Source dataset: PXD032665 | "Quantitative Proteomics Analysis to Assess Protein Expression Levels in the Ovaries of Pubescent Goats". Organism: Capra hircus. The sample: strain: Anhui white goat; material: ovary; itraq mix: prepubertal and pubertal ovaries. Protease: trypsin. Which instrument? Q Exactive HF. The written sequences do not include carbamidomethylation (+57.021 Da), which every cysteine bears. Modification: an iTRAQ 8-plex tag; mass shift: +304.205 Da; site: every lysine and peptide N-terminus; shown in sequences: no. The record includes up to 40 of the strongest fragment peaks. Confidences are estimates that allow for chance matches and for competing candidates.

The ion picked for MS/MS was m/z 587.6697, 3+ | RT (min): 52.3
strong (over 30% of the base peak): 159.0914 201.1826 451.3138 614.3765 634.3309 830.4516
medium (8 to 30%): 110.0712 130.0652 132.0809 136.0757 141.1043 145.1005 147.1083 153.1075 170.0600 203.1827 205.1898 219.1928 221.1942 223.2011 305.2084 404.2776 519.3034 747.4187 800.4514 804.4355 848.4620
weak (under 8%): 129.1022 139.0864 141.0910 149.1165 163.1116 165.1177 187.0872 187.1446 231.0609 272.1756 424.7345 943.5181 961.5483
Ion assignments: 136.0757 = immonium Y | 159.0914 = immonium W | 231.0609 = internal DD | 305.2084 = tag ion | 404.2776 = b1 | 451.3138 = y1 | 519.3034 = b2 | 614.3765 = y2 | 634.3309 = b3 | 747.4187 = b4 | 800.4514 = y3 | 830.4516 = b5-H2O | 848.4620 = b5 | 961.5483 = b6
Plausible peptides:
  VDDITLWYK (firm)
Chemical formula: C69[13C]14H129N17[15N]2O22
Theoretical neutral mass: 1759.9970 Da
Error: -5.5 ppm
Share of listed intensity explained: 64%
Organism: Capra hircus
Residues whose order the peaks leave open: none